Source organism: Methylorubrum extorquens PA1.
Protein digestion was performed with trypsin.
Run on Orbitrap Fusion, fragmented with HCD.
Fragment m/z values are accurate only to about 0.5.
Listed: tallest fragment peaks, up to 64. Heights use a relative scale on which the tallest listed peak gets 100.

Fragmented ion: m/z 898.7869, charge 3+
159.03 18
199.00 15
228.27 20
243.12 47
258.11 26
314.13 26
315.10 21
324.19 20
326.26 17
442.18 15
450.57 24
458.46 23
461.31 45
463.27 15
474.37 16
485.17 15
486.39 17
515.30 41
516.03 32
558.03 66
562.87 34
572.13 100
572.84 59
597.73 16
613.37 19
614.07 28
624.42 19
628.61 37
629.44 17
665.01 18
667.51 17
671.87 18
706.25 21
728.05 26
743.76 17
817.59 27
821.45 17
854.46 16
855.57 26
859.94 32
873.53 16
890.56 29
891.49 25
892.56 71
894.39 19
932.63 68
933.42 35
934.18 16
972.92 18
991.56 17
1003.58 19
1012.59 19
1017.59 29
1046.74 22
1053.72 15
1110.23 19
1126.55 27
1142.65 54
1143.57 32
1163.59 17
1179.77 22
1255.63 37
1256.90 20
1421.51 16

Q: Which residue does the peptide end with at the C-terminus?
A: Lysine [K].

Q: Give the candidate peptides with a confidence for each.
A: LLRDDGFDPLLIEANTGTEYWQK (99%)

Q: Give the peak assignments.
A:
159.03  immonium W
258.11  y2-NH3
461.31  y3
515.30  b9++
572.13  b10++
613.37  b5
624.42  y4
628.61  b11++
817.59  b7
854.46  y6
892.56  b16++
894.39  y7-NH3
932.63  b8
1012.59  y8
1126.55  y9
1142.65  b10
1143.57  b10 isotope
1255.63  b11

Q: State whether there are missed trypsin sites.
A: 1 in total, after R3.

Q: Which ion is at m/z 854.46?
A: You are looking at y6 at m/z 854.46, which corresponds to the last 6 residues (TEYWQK), charge 1+.

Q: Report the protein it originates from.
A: Alpha/beta hydrolase domain-containing protein (BK022_10605, A0A1S1P5Z6), residues 388 to 410 (shared; other genes: 2).